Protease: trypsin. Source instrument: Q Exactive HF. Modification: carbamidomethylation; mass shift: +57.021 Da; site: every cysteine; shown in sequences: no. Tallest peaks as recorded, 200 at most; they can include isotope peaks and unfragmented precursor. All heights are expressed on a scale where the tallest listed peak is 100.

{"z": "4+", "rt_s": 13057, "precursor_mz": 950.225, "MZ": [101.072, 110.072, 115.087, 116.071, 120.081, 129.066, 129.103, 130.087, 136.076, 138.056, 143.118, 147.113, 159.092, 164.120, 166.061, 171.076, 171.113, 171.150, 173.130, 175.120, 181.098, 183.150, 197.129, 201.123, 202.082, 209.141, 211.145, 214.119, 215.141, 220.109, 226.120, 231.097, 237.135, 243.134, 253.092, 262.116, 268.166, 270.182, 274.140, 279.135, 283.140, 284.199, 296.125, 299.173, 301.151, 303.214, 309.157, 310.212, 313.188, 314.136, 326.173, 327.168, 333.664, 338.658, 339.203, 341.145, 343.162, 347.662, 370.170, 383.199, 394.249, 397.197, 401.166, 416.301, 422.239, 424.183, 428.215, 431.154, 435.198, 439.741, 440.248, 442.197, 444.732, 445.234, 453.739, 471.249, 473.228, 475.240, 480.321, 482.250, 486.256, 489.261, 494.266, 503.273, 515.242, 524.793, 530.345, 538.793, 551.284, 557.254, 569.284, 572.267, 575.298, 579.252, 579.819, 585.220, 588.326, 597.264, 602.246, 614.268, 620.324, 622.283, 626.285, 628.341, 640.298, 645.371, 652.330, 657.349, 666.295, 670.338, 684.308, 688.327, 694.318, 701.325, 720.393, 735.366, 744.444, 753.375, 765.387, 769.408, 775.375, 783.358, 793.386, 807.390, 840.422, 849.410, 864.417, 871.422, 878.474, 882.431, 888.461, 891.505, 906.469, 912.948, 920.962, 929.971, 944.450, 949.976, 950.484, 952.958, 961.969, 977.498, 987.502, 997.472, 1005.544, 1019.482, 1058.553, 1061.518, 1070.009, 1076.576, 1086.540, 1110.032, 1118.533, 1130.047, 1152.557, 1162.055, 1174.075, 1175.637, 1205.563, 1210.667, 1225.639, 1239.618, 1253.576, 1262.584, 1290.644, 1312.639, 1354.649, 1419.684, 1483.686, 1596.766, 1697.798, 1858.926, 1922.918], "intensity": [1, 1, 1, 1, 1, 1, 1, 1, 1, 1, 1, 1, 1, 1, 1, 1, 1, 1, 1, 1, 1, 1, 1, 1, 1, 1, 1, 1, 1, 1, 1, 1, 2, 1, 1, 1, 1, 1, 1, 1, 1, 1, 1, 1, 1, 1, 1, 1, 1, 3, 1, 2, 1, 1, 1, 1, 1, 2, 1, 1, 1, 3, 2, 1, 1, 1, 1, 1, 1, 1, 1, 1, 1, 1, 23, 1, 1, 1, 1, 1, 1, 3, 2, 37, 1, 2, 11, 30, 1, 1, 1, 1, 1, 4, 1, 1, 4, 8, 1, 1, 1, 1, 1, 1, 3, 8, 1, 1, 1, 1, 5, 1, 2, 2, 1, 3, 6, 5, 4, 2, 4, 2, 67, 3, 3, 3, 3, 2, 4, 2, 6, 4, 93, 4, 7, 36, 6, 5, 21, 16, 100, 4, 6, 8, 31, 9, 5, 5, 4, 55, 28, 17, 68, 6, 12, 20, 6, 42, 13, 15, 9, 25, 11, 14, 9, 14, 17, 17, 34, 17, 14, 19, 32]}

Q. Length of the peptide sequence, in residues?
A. 35 residues in total.

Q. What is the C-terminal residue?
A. Arginine, symbol R.

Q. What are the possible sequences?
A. {"VHSEGSPVIVAVVNSSPTDPQTIEDSM(ox)NFVDNLKR": "secure, 98%"}

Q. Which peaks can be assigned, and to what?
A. y16^2 961.969 | b9 906.469 | y19^2 1118.533 | b8 793.386 | b11 1076.576 | b12 1175.637 | b10^2 503.273 | b19-NH3^2 929.971 | y12 1483.686 | y16 1922.918 | b10 1005.544 | b11^2 538.793 | y19-CH4SO^2 1086.540 | y10 1239.618 | b9^2 453.739 | y20^2 1162.055 | b19-NH3 1858.926 | y19-NH3^2 1110.032 | y11 1354.649 | y12-CH4SO 1419.684 | y13 1596.766 | y16-H2O^2 952.958 | y22^2 1262.584 | y21^2 1205.563 | y22-H2O^2 1253.576 | y4 530.345 | y17^2 1019.482 | y11-CH4SO 1290.644 | b6 597.264 | y5 645.371 | b9-H2O 888.461 | y6 744.444 | y20-CH4SO^2 1130.047 | b12^2 588.326 | b8-H2O 775.375 | b6-H2O 579.252 | y18^2 1070.009 | a8 765.387 | a9 878.474 | y7 891.505 | internal-PTD 314.136 | b8^2 397.197 | internal-PTDPQT 640.298 | y14^2 849.410 | b7^2 347.662 | b2 237.135 | internal-PQT 327.168 | b7 694.318 | internal-SPTD 401.166 | b10-H2O^2 494.266 | y1 175.120 | internal-PQ 226.120 | y3 416.301 | internal-PTD-H2O 296.125 | y5-NH3 628.341 | internal-PQT-H2O 309.157 | y2 303.214 | b7-H2O^2 338.658 | internal-VA 171.113 | internal-VAV 270.182 | internal-VNS-H2O 283.140 | internal-VN 214.119 | internal-TDPQ 442.197 | internal-NS 202.082 | internal-IVA 284.199 | internal-DNL 343.162 | internal-VVN 313.188 | internal-PVIVA 480.321 | internal-PVI 310.212 | b9-H2O^2 444.732 | internal-VNS 301.151 | internal-VA-CO 143.118 | internal-PV 197.129 | b4-H2O 435.198 | internal-IE 243.134 | imm H 110.072 | imm F 120.081 | a2 209.141 | internal-DPQ 341.145 | internal-TI 215.141 | imm Q 101.072

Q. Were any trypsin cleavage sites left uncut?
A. 1, C-terminal to K34.

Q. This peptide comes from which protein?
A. Anonymous antigen-1 (TGVEG_312630, A0A125YHE8, Toxoplasma gondii), residues 105 to 139 (shared; other genes: 1).

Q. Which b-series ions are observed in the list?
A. b2, b6, b7, b8, b9, b10, b11 and b12.